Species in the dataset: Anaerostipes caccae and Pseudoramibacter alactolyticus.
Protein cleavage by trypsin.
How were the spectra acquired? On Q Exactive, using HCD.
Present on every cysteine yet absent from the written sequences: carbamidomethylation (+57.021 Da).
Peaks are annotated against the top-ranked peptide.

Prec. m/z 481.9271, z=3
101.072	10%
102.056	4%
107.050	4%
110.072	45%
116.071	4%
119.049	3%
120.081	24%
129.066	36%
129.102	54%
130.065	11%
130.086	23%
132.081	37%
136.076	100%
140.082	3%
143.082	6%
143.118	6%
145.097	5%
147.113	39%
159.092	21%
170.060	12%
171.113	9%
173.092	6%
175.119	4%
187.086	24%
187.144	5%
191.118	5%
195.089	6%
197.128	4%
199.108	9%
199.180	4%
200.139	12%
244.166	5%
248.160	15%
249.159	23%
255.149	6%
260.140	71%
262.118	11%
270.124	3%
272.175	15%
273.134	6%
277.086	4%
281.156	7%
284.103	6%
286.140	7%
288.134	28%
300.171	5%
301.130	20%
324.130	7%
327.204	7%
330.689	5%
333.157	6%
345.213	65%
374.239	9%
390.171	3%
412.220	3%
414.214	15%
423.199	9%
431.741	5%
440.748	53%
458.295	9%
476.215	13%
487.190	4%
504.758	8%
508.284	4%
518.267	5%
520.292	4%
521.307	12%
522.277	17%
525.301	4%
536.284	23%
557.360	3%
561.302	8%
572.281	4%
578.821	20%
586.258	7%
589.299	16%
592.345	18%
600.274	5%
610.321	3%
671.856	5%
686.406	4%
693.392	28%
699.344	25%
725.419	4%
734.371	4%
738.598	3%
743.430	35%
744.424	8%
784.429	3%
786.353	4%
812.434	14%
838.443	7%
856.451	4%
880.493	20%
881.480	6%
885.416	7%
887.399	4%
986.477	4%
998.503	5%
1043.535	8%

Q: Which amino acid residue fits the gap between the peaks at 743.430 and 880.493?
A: Gap: 137.063 | Match: histidine (H) | Residue mass: 137.059

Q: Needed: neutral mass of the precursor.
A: Computed: 1442.759 Da. Method: (m/z − 1.00728) × 3.

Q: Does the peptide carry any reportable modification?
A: No, nothing to report.

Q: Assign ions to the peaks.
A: 136.076 Y immonium | 260.140 a2 | 345.213 y3 | 129.102 y1-H2O | 440.748 y8++ | 110.072 H immonium | 147.113 y1 | 743.430 y7 | 288.134 b2 | 130.086 y1-NH3 | 159.092 W immonium | 578.821 y10++ | 301.130 int. YH | 880.493 y8 | 522.277 y9++ | 248.160 y2 | 414.214 int. IYH | 272.175 int. WI-CO | 199.108 int. PT | 458.295 y4 | 423.199 int. HGEV | 171.113 int. PT-CO | 1043.535 y9 | 286.140 int. GEV | 327.204 y3-H2O | 324.130 int. HGE | 273.134 int. YH-CO | 195.089 int. HG | 431.741 y8-H2O++ | 300.171 int. WI | 671.856 y11++ | 686.406 y6 | 887.399 b7 | 725.419 y7-H2O | 116.071 y2-NH3++ | 487.190 int. YHGE | 986.477 b8 | 102.056 E immonium | 557.360 y5 | 270.124 b2-H2O

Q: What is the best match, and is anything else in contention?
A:
* TWIYHGEVLPTK 0.99
Another precursor seems to contribute: AKEM(ox)IYTAFNIK, 3+, precursor 482.26. Ions: 200.139 b2 | 374.239 y3 | 476.215 b4 | 521.307 y4 | 589.299 b5 | 592.345 y5 | 693.392 y6 | 856.451 y7